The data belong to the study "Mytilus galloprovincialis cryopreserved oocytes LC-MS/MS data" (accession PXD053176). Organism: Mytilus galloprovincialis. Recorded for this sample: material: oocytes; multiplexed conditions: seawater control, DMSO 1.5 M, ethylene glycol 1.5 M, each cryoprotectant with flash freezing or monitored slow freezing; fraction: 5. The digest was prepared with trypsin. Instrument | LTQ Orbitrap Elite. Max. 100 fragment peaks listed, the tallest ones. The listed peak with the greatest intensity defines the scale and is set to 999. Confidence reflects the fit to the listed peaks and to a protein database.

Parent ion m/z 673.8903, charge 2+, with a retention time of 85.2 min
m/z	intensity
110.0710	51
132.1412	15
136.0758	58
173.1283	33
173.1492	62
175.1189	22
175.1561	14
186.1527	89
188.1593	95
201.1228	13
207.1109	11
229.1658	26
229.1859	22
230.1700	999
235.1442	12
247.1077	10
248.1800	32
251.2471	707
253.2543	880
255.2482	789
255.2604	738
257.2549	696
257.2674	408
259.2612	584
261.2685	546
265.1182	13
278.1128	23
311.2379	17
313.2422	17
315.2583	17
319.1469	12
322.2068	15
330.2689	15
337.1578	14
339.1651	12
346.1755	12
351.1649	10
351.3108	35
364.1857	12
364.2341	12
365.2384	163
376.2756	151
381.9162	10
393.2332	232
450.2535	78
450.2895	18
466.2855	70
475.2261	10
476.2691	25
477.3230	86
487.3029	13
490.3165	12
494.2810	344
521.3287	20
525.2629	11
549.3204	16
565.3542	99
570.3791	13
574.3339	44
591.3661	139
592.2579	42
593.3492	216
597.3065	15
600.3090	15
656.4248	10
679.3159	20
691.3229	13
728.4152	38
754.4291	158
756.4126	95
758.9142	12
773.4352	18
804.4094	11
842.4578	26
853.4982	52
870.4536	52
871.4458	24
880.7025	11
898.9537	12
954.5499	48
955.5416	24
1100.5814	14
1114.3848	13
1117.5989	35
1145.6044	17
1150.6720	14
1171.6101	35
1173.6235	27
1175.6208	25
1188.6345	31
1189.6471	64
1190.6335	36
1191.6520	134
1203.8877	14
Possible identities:
1. [+229.1629]-YTVYNTK[+229.1629]	99%
Matched intensity: 31% | Bonds covered: 6 of 6 | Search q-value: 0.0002 | Observed mass: 1345.766 Da | Stretches of unproven order: none
Labelled peaks:
136.0758,imm. Y
230.1700,intact tag
346.1755,internal TVY-H2O
364.1857,internal TVY
365.2384,a1
376.2756,y1
393.2332,b1
466.2855,a2
476.2691,b2-H2O
477.3230,y2
494.2810,b2
565.3542,a3
574.3339,y3-NH3
591.3661,y3
593.3492,b3
728.4152,a4
754.4291,y4
756.4126,b4
842.4578,a5
853.4982,y5
870.4536,b5
954.5499,y6